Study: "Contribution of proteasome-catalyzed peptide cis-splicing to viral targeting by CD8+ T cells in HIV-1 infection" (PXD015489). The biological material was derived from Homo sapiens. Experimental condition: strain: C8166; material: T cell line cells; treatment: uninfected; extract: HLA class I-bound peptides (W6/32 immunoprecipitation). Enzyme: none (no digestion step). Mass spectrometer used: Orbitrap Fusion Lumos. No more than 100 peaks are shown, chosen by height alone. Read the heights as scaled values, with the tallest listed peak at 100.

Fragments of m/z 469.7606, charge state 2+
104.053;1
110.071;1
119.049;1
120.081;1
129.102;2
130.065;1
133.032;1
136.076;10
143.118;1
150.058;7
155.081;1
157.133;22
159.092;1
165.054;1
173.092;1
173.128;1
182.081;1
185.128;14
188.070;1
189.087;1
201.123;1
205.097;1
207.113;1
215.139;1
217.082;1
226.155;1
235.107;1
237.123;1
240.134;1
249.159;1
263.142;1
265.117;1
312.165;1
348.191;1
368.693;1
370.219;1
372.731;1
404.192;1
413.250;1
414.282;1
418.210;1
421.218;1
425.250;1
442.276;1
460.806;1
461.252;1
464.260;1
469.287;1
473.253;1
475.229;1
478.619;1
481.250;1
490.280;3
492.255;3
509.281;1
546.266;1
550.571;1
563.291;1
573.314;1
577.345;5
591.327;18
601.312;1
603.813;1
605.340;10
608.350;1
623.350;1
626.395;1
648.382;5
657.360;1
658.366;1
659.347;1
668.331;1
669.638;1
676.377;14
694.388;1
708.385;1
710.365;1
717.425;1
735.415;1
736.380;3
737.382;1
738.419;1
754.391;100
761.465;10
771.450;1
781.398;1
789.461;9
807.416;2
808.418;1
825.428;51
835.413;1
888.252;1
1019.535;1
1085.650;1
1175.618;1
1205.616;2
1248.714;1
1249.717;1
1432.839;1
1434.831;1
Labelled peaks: 104.053 imm. M, 136.076 imm. Y, 150.058 y1, 157.133 a2, 185.128 b2, 207.113 internal-AY-CO, 235.107 internal-AY, 237.123 internal-YT-CO, 263.142 y2, 265.117 internal-YT, 348.191 b3, 368.693 y6-H2O++, 421.218 internal-YTR, 442.276 internal-TRAI, 473.253 y4-NH3, 490.280 y4, 492.255 internal-AYTR, 573.314 y5-H2O, 577.345 a5, 591.327 y5, 605.340 b5, 648.382 a6, 658.366 b6-H2O, 659.347 b6-NH3, 676.377 b6, 736.380 y6-H2O, 737.382 y6-H2O isotope, 754.391 y6, 761.465 a7, 771.450 b7-H2O, 789.461 b7, 807.416 y7-H2O, 808.418 y7-H2O isotope, 825.428 y7
Peptide call: LAYTRAIM [0.99]
Precursor mass error: +1.2 ppm; Explained intensity: 91%; Bonds covered: 7 of 7; Taxon: Homo sapiens; Observed mass: 937.507 Da; Order not shown by the fragments: none